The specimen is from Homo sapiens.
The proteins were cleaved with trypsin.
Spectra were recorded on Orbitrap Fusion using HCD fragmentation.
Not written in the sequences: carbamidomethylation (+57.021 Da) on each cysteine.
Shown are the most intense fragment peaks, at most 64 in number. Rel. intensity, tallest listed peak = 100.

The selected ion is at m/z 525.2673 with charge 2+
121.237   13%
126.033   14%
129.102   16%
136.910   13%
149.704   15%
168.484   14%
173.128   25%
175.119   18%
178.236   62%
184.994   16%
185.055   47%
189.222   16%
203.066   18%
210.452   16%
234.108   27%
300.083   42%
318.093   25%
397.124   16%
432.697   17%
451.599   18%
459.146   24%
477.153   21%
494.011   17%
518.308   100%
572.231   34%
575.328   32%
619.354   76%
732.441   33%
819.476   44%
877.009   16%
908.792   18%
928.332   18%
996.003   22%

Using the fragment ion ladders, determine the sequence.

With m/z 525.2673 and charge 2+, the precursor has a neutral mass of 1048.520 Da.

y series, C-terminal residue first, counted from water plus a proton (19.018):
y1 175.119: +156.101 = R
y(n) 518.308: +343.189 = an unresolved gap
y(n) 619.354: +101.046 = T
y(n) 732.441: +113.087 = L/I
y(n) 819.476: +87.035 = S
Gap from the last y ion to MH+: 230.05 = possibly D + D

Reading, N- to C-terminus: [gap 230.05]SLT[gap 343.189]R (unresolved stretches are given as masses). Any L could be I.

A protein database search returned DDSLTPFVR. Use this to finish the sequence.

Gap 230.05 -> DD (230.054)
Gap 343.189 -> PFV (343.190)
Whole peptide: calculated 1048.519 Da, measured 1048.520.

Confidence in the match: 0.99
Annotation:
| m/z | ion |
|---|---|
| 175.119 | y1 |
| 203.066 | a2 |
| 300.083 | b3-H2O |
| 318.093 | b3 |
| 518.308 | y4 |
| 619.354 | y5 |
| 732.441 | y6 |
| 819.476 | y7 |